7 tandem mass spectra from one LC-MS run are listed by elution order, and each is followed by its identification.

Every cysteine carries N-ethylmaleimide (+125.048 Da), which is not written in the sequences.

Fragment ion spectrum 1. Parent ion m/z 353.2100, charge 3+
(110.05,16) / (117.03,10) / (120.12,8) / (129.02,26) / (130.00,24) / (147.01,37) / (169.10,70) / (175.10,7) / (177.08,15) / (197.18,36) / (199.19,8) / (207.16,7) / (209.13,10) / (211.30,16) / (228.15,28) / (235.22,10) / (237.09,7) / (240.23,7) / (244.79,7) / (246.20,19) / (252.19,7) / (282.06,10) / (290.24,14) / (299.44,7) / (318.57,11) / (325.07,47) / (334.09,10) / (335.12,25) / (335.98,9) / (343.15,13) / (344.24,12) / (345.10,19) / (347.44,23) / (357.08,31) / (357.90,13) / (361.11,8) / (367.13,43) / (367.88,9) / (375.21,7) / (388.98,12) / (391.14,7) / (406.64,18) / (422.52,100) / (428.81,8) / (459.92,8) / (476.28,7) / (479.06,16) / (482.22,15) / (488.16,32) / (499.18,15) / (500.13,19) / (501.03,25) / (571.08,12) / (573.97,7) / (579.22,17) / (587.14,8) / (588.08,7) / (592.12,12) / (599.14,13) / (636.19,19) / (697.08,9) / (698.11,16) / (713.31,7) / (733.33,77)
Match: PVQPGPHVVK (confidence 99%)
Monoisotopic mass: 1056.6080 Da
Share of listed intensity explained: 51%
Precursor neutral mass: 1056.608 Da
Order not fixed by the main ion series: P1-V2
Peaks accounted for:
110.05 imm. H
129.02 y1-18
147.01 y1
169.10 a2
197.18 b2
228.15 y2-18
240.23 b5(2+)
246.20 y2
290.24 y5(2+)
318.57 y6(2+)
325.07 b3
345.10 y3
347.44 precursor-18(3+)
357.08 b7(2+)
367.13 y7(2+)
406.64 b8(2+)
479.06 b5
482.22 y4
579.22 y5
636.19 y6
713.31 b7
733.33 y7

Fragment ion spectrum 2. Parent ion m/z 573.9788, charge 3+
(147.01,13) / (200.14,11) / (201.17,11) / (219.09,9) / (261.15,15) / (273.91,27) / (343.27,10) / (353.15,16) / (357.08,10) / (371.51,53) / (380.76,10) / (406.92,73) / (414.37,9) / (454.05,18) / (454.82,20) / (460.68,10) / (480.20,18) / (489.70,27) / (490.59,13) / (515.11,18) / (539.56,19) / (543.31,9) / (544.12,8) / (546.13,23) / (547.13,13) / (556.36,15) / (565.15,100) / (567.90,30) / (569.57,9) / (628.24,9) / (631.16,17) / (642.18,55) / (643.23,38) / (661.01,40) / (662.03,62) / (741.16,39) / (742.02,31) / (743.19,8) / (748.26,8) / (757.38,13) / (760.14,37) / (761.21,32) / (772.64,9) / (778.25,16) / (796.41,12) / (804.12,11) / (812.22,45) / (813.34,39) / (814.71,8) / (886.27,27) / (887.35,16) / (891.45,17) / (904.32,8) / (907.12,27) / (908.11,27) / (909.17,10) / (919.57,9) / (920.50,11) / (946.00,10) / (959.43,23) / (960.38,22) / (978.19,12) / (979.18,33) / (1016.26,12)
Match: RTTPSVVAFVDGGERK via the M+1 peak (confidence 99%)
Monoisotopic mass: 1717.9111 Da
Share of listed intensity explained: 37%
Precursor neutral mass: 1718.915 Da (M+1 peak)
Order not fixed by the main ion series: R1-V6, G12-R15
Peaks accounted for:
147.01 y1
371.51 b7(2+)
406.92 b8(2+)
454.05 y8(2+) or y13(3+)
480.20 b9(2+)
489.70 y9(2+)
539.56 y10(2+)
546.13 y5
642.18 b6
661.01 y6
741.16 b7
760.14 y7
812.22 b8
907.12 y8
959.43 b9
978.19 y9

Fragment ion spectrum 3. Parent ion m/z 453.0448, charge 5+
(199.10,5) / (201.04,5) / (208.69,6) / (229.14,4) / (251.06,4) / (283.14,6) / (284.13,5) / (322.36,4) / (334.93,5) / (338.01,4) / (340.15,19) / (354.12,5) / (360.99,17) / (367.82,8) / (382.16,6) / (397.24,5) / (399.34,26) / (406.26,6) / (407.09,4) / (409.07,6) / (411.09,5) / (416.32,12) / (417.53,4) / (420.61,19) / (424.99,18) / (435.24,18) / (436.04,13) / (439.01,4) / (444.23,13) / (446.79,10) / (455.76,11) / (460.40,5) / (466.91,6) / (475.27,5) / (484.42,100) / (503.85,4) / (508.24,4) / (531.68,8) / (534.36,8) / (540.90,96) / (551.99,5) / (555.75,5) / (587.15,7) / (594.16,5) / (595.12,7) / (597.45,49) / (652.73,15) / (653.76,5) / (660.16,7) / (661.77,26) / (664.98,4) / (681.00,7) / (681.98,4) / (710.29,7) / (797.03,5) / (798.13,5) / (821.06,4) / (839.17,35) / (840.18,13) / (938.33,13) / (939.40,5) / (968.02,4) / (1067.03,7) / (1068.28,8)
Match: GTLHVSDEVEIIGIHEDIRK via the M+1 peak (confidence 99%)
Monoisotopic mass: 2259.1859 Da
Share of listed intensity explained: 58%
Precursor neutral mass: 2260.188 Da (M+1 peak)
Order not fixed by the main ion series: G1-H4, S6-D7, I14-D17, I18-K20
Peaks accounted for:
399.34 y6(2+) or y3-17
409.07 b4
416.32 y3
420.61 b8(2+)
455.76 y7(2+)
484.42 y8(2+)
508.24 b5
534.36 b10(2+) or b15(3+)
540.90 y9(2+)
597.45 y10(2+)
652.73 y11-18(2+)
661.77 y11(2+)
710.29 b7
839.17 b8
840.18 b8+i
938.33 b9
939.40 b9+i

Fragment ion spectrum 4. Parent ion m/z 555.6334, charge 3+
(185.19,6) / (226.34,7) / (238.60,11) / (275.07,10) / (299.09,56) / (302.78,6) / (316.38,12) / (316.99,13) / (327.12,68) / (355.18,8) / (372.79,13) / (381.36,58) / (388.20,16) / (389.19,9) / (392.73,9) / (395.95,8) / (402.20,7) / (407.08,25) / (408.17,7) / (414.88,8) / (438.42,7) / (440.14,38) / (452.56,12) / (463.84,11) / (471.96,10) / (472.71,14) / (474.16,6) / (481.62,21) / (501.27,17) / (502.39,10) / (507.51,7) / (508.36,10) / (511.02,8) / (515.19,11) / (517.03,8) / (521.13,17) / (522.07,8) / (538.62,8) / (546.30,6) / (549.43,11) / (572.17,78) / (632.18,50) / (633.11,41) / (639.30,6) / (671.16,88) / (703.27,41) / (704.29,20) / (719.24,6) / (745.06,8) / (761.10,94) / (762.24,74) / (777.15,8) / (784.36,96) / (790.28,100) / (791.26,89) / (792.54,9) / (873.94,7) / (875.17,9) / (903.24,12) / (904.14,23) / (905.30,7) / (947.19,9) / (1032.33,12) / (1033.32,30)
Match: RYSPQEISAMILQK via the M+1 peak (confidence 98%)
Monoisotopic mass: 1662.8763 Da
Share of listed intensity explained: 35%
Precursor neutral mass: 1663.878 Da (M+1 peak)
Order not fixed by the main ion series: R1-S3, P4-E6, A9-M10, Q13-K14
Peaks accounted for:
275.07 y2
316.99 b5(2+) or y5(2+)
381.36 b6(2+)
388.20 y3
395.95 y7(2+)
407.08 b3
408.17 b3+i
452.56 y8(2+)
481.62 b8(2+)
501.27 y4
549.43 precursor-18(3+)
632.18 y5 or b5
703.27 y6
704.29 y6+i
761.10 b6
790.28 y7
903.24 y8
1032.33 b9 or y9

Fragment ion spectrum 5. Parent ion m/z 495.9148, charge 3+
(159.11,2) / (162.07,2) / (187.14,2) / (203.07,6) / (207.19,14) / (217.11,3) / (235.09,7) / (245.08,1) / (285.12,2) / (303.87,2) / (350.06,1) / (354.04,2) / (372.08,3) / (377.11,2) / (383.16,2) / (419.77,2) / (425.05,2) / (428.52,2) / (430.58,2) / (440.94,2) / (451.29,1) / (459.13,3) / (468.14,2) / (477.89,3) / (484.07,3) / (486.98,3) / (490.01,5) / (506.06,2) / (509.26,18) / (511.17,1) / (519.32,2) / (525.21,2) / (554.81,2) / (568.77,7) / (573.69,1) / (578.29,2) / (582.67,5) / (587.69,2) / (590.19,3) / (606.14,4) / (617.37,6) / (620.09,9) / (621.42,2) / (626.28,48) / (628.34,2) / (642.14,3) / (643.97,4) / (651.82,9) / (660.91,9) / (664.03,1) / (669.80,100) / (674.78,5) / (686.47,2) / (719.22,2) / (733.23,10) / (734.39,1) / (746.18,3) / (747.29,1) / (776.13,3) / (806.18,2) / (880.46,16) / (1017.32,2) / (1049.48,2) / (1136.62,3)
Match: FSSFHFLNRFPS (confidence 99%)
Monoisotopic mass: 1484.7201 Da
Share of listed intensity explained: 69%
Precursor neutral mass: 1484.723 Da
Order not fixed by the main ion series: S3-F4, N8-R9, P11-S12
Peaks accounted for:
203.07 y2
207.19 a2
217.11 b2-18
235.09 b2
490.01 precursor-18(3+)
509.26 y8(2+)
568.77 b9(2+)
578.29 a5
606.14 b5
620.09 y5
626.28 y10(2+)
660.91 y11-18(2+)
669.80 y11(2+)
733.23 y6
734.39 y6+i
880.46 y7
1136.62 b9

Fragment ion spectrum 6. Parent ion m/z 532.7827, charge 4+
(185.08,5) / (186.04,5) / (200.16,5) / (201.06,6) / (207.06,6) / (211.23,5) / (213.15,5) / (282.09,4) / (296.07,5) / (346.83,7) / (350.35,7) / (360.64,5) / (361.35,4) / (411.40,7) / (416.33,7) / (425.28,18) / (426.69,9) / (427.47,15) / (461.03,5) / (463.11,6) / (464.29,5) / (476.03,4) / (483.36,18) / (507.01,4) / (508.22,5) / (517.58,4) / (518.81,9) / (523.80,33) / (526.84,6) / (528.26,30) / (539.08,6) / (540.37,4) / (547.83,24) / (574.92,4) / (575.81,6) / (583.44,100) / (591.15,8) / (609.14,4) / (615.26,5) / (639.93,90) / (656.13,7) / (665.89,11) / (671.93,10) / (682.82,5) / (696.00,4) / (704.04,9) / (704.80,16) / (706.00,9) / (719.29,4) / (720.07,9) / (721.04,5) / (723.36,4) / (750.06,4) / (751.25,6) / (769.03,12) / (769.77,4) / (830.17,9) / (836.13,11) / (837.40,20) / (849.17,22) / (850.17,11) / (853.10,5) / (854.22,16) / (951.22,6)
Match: LVHLQEELAELREEFSGK via the M+1 peak (confidence 99%)
Monoisotopic mass: 2126.1008 Da
Share of listed intensity explained: 52%
Precursor neutral mass: 2127.102 Da (M+1 peak)
Order not fixed by the main ion series: H3-L4, L11-K18
Peaks accounted for:
213.15 b2
425.28 b7(2+)
426.69 y7(2+) or y11(3+)
463.11 b4
483.36 y8(2+)
547.83 y9(2+)
583.44 y10(2+)
591.15 b5
639.93 y11(2+)
671.93 y17(3+)
704.80 y12(2+)
720.07 b6
721.04 b6+i
769.03 y13(2+)
836.13 b14-18(2+)
849.17 b7
850.17 b7+i

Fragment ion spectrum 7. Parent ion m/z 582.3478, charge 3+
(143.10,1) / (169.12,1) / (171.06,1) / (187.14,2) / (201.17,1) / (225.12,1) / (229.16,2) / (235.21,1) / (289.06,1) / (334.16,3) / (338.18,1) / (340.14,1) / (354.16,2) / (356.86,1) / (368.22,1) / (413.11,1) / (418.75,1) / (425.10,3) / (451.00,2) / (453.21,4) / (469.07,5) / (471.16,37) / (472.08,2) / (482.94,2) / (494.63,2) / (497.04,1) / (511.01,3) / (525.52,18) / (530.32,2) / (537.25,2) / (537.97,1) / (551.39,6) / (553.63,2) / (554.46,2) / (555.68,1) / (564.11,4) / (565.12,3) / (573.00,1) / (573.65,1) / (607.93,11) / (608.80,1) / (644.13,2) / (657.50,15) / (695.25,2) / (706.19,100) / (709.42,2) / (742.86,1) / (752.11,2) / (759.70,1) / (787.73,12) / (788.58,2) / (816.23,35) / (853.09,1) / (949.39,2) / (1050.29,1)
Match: IGYPVLIRPSFVLGGR via the M+1 peak (confidence 99%)
Monoisotopic mass: 1743.0196 Da
Share of listed intensity explained: 74%
Precursor neutral mass: 1744.022 Da (M+1 peak)
Order not fixed by the main ion series: I7-R16
Peaks accounted for:
334.16 b3
471.16 y13(3+)
525.52 y14(3+)
551.39 y10(2+)
607.93 y11(2+)
657.50 y12(2+)
706.19 y13(2+)
787.73 y14(2+)
816.23 y15(2+)

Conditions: The peptides come from proteins digested with trypsin. Setup: Orbitrap Fusion Lumos, HCD. Fragment tolerance: 0.5 m/z.